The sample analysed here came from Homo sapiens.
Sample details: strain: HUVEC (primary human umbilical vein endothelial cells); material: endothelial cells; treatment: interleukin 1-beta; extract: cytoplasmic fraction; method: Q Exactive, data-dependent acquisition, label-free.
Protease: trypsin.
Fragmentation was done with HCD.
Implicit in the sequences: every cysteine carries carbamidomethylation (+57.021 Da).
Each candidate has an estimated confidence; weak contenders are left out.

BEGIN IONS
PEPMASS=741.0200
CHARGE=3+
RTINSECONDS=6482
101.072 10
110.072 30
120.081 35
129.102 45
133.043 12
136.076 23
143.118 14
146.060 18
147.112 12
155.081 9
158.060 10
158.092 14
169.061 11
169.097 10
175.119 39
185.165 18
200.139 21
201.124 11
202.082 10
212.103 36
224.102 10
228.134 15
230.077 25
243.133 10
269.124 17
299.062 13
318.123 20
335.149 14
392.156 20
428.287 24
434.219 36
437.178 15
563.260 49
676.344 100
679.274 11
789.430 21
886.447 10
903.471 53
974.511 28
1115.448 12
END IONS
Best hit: EGGPNPEHNSNLANILEVCR isolated at M+1 - 0.90
PTMs: only the fixed ones
Formula: C91H146N30O33S
Calculated mass: 2219.0389 Da
Matched intensity: 65%
Backbone bonds with an ion: 8 of 19
From protein: Translational activator of cytochrome c oxidase 1 (TACO1, Q9BSH4)
Organism: Homo sapiens
Measured neutral mass: 2220.038 Da (M+1 peak)
Residues the ladder does not order: E1-L12
Peak assignments: y1 (175.119); y2 (335.149); y3 (434.219); y4 (563.260); y5 (676.344); y6 (789.430); y7 (903.471); y8 (974.511); y1-NH3 (158.092); y2-NH3 (318.123); y7-NH3 (886.447); b2-H2O (169.061); b5-H2O (437.178); b11-H2O (1115.448); internal GP (155.081); internal NL-CO (200.139); internal NS (202.082); internal PN (212.103); internal NL (228.134); internal LE (243.133); internal GPN (269.124); H immonium (110.072); C(cam) immonium (133.043)